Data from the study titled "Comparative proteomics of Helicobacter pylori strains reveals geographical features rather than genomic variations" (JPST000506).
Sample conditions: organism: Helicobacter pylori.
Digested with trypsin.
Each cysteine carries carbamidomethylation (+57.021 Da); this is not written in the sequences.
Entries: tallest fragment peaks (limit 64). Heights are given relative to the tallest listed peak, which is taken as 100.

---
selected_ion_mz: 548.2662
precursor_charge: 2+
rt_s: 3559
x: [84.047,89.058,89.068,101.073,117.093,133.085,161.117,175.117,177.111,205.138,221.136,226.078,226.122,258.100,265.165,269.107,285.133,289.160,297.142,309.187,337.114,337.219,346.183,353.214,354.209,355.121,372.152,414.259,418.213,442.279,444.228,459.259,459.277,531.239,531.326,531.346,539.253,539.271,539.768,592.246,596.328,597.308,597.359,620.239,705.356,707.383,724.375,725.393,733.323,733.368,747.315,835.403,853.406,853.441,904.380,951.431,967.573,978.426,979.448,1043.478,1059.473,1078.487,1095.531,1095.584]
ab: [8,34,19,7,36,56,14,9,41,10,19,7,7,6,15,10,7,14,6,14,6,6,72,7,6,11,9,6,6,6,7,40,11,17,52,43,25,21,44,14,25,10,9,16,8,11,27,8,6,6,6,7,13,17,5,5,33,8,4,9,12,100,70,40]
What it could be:
- QNEQHIGNR [99%]
Modifications: none; Molecular formula: C43H70N18O16; Theoretical neutral mass: 1094.5217 Da; Error: -3.5 ppm; Matched intensity: 30%; Cleavages seen: 7 of 8; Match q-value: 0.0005; Protein match: Protein RecA (recA, P42445); Protein positions: 235-243; Observed mass: 1094.518 Da
Fragment matches: 175.117 y1; 289.160 y2; 346.183 y3; 355.121 b3-17; 372.152 b3; 418.213 y7-18^2; 459.259 y4; 539.271 prec-18^2; 596.328 y5; 620.239 b5-17; 724.375 y6; 733.323 b6-17; 835.403 y7-18; 853.441 y7; 904.380 b8-17; 1095.531 prec